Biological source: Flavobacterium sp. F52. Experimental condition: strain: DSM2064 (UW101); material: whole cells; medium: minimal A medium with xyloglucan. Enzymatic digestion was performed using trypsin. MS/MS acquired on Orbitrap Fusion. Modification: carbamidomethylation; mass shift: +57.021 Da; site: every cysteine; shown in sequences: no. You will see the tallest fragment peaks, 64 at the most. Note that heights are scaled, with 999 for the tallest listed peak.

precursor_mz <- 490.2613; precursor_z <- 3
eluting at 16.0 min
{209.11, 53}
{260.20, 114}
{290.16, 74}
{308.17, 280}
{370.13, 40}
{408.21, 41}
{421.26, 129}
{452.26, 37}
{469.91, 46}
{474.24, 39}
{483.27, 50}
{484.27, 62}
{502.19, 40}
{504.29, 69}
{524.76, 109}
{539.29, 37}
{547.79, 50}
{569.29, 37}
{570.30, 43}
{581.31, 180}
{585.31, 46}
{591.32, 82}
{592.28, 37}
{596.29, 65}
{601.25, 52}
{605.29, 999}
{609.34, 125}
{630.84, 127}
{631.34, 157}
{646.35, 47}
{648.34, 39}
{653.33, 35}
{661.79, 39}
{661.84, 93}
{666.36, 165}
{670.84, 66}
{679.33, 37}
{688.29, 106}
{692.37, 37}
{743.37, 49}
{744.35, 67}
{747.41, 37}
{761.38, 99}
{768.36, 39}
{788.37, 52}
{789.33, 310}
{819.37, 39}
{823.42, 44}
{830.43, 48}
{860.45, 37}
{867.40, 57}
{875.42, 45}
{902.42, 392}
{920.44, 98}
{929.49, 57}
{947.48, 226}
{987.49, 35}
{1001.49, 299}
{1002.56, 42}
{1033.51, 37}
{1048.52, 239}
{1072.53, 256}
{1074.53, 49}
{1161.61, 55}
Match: HAVITSVDRDDLK
Confidence: 70%
Also possible: HAVITSVDRDDIK (30%)
Leucine and isoleucine cannot be told apart here.
Neutral mass: 1467.762 Da
Matched peaks (best match):
ion	m/z
b11(2+)	605.29
b3	308.17
y9	1048.52
y8	947.48
y10(2+)	581.31
y12(2+)	666.36
y11(2+) iso1	631.34
b4	421.26
y11(2+)	630.84
b6	609.34
y2	260.20
y9(2+)	524.76
y6	761.38
b12(2+)	661.84
b6-H2O	591.32
b3-H2O	290.16
b5-H2O	504.29
y6-NH3	744.35
b11-H2O(2+)	596.29
parent-H2O(3+)	484.27
y10	1161.61
b2	209.11
b10(2+)	547.79
y6-H2O	743.37
y5	646.35
b8	823.42
y8(2+)	474.24
y7	860.45
b12-NH3(2+)	653.33